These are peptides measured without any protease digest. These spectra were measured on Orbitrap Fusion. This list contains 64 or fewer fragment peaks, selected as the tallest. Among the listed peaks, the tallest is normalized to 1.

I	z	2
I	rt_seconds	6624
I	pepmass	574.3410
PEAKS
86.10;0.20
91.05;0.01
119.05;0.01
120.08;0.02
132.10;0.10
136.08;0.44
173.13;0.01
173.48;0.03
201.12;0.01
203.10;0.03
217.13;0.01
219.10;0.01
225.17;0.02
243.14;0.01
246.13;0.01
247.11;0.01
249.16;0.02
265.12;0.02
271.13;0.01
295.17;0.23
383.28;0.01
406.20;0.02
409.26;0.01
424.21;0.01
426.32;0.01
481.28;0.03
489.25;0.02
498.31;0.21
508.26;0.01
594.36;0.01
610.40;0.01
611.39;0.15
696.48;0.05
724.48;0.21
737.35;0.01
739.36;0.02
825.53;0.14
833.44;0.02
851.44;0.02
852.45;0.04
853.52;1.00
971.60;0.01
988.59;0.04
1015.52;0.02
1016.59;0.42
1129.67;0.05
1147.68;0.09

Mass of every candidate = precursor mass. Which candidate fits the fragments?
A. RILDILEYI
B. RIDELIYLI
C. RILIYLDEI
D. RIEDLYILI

Answer: A, RILDILEYI. The matched b and y ions number 9 for A, 2 for B, 4 for C and 2 for D.

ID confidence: 0.99
Peak annotations: 132.10 y1 | 295.17 y2 | 424.21 y3 | 383.28 b3 | 498.31 b4 | 611.39 b5 | 724.48 b6 | 853.52 b7 | 1016.59 b8 | 406.20 y3-H2O | 481.28 b4-NH3 | 594.36 b5-NH3 | 696.48 a6 | 825.53 a7 | 988.59 a8 | 1147.68 prec | 243.14 LE internal | 86.10 imm L/I | 136.08 imm Y